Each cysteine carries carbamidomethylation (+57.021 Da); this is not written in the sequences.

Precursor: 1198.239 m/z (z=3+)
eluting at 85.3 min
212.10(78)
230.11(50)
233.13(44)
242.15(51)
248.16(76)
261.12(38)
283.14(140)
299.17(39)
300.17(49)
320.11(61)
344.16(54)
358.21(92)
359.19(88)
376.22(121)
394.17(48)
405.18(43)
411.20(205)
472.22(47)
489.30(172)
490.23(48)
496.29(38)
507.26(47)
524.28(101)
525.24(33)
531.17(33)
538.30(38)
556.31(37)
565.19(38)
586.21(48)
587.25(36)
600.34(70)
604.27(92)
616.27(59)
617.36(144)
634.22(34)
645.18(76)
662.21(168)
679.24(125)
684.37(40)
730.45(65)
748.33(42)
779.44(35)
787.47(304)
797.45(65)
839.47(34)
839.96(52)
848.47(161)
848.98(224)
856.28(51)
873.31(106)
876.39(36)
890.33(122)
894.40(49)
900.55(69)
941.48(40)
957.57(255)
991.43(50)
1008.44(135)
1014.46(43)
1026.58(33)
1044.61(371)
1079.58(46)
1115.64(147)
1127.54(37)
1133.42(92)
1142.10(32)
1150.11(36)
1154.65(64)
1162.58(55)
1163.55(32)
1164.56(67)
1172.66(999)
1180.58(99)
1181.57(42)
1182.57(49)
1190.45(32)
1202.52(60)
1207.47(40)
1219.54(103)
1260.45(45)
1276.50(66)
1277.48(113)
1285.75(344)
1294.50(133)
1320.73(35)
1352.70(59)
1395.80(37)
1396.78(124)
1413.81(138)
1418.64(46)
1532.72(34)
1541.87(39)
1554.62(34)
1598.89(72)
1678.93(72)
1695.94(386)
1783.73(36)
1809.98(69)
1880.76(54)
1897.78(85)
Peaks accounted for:
  212.10 int NP
  230.11 int TQ
  233.13 int PY-CO
  242.15 int QI
  248.16 y2
  261.12 int PY
  283.14 int PGQ
  299.17 int QIG
  320.11 b3
  344.16 int TQN
  358.21 y3-H2O
  359.19 y3-NH3
  376.22 y3
  405.18 int PYGS
  411.20 int PGQQ
  472.22 int PNPY
  489.30 y4
  490.23 int PYTQ
  524.28 int PGQQI
  565.19 b5
  600.34 y5-NH3
  604.27 int PYTQN
  616.27 int PNPYGS
  617.36 y5
  662.21 b6-NH3
  679.24 b6
  730.45 y6
  787.47 y7
  839.47 y17-H2O^2
  839.96 y17-NH3^2
  848.47 y17^2
  848.98 y17^2 13C
  873.31 b8-NH3
  890.33 b8
  900.55 y8
  957.57 y9
  1044.61 y10
  1115.64 y11
  1133.42 b10-NH3
  1150.11 y22^2
  1154.65 y12-H2O
  1172.66 y12
  1190.45 b11-NH3
  1207.47 b11
  1276.50 b12-H2O
  1277.48 b12-NH3
  1285.75 y13
  1294.50 b12
  1395.80 y14-H2O
  1396.78 y14-NH3
  1413.81 y14
  1541.87 y15
  1554.62 b14
  1598.89 y16
  1678.93 y17-NH3
  1695.94 y17
  1783.73 b16
  1809.98 y18
  1880.76 b17-NH3
  1897.78 b17
Potential peptides:
* MGMMNNPNPYGSPYTQNPGQQIGASGLGLQIQTK (confidence 0.99)
PTMs: none | Molecular formula: C153H242N44O50S3 | Share of listed intensity explained: 79% | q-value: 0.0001 | Measured neutral mass: 3591.695 Da

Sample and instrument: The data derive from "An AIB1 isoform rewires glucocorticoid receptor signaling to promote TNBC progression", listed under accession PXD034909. The analysed material came from Homo sapiens. Experimental condition: strain: HEK-293T; material: cells; genotype: transient overexpression of murine AIB1 exon 5 skipped isoform (AIB1∆5); time: 24 h after transfection; treatment: pull-down with anti-AIB1 antibody; extract: AIB1 immunoprecipitate. Digestion protease: trypsin. Peptides were fragmented with HCD and the spectra were recorded on Orbitrap Fusion Lumos.